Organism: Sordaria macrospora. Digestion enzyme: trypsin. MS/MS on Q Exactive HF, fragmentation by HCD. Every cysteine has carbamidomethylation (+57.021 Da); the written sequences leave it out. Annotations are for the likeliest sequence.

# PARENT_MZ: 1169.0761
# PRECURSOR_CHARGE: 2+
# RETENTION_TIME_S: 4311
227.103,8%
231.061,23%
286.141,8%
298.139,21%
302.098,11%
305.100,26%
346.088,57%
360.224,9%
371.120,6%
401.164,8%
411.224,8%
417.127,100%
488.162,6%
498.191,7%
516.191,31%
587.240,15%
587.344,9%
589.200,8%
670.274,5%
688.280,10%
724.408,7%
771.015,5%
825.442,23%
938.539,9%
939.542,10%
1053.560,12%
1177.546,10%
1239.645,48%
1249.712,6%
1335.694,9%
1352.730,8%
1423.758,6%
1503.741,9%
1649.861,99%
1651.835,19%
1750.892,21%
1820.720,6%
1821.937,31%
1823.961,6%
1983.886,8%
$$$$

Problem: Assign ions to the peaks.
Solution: y3+ (360.224), y5+ (587.344), y6+ (724.408), y7+ (825.442), y8+ (938.539), y9+ (1053.560), y10+ (1239.645), y11+ (1352.730), y12+ (1423.758), y14+ (1649.861), y15+ (1750.892), y16+ (1821.937), b2+ (231.061), b3+ (346.088), b4+ (417.127), b5+ (516.191), b6+ (587.240), b7+ (688.280), y11-NH3+ (1335.694), b5-H2O+ (498.191), b7-H2O+ (670.274), int. PE (227.103), int. DAV (286.141), int. PEA (298.139), int. DDA (302.098), int. DDAV (401.164), int. PEAI (411.224), y8+ M+1 (939.542)

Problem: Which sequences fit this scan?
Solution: DDDAVATPEAIWDLTHNINVK (very high)

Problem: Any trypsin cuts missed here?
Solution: None were missed.